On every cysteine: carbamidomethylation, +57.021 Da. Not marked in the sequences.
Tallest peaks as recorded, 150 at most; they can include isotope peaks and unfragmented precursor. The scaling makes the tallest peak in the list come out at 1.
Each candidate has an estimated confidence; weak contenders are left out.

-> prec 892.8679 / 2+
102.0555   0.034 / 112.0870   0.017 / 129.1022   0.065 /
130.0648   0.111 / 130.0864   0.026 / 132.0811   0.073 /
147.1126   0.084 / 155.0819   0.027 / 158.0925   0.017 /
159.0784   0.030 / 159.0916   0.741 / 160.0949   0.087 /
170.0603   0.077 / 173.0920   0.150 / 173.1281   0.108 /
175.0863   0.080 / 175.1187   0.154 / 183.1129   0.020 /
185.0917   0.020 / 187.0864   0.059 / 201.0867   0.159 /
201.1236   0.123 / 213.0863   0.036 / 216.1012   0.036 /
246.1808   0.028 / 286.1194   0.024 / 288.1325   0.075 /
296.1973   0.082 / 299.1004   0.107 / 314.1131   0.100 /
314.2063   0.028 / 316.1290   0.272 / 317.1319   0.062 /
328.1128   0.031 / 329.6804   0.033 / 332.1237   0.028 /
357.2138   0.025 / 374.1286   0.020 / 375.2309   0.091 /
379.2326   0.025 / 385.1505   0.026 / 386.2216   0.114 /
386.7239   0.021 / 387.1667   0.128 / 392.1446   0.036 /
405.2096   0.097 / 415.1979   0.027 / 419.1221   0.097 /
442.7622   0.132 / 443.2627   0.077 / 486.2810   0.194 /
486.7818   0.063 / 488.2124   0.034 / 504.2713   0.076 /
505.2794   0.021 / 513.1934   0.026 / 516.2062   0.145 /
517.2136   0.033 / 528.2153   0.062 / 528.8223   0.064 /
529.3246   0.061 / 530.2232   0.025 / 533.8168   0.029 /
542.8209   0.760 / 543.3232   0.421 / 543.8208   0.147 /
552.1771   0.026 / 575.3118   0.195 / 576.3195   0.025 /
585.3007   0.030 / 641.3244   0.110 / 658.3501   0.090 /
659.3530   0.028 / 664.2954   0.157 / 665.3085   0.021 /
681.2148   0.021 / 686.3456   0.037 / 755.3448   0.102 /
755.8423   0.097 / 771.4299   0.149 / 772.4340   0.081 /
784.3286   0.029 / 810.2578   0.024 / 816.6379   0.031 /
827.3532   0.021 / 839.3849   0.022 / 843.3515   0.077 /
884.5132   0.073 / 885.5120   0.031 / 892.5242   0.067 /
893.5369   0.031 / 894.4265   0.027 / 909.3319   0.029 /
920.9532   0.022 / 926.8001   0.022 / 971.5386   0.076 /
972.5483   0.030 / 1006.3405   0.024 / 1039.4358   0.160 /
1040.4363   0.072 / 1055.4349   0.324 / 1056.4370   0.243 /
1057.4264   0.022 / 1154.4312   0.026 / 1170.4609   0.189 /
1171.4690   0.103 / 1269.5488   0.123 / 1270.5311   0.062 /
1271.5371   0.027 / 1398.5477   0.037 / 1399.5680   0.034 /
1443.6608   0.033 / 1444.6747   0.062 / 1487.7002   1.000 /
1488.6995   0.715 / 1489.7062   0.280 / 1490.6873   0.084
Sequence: AEWEVDP(+15.99)DYCEEVK 65%
Neutral mass: 1783.721 Da
What each peak is: 147.1126 y1, 246.1808 y2, 504.2713 y4, 664.2954 y5, 827.3532 y6, 1055.4349 y8, 528.2153 y8^2+, 1170.4609 y9, 201.0867 b2, 387.1667 b3, 516.2062 b4, 843.3515 b7, 129.1022 y1-H2O, 130.0864 y1-NH3, 357.2138 y3-H2O, 173.0920 a2, 488.2124 a4, 392.1446 int. P(+15.99)DY, 415.1979 int. WEV, 419.1221 int. CEE, 530.2232 int. WEVD, 552.1771 int. P(+15.99)DYC, 681.2148 int. P(+15.99)DYCE, 810.2578 int. P(+15.99)DYCEE, 102.0555 Imm-E, 159.0916 Imm-W, 160.0949 Imm-W iso1, 505.2794 y4 iso1, 517.2136 b4 iso1, 1056.4370 y8 iso1, 1171.4690 y9 iso1

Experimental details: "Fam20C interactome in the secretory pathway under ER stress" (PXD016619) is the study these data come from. The sample was taken from Homo sapiens. The sample: strain: HepG2; material: cells; genotype: FLAG-tagged Fam20C overexpression; extract: anti-FLAG immunoprecipitation, in-gel digest. Proteolysis was carried out with trypsin. Spectra were acquired by HCD fragmentation; the instrument was Q Exactive.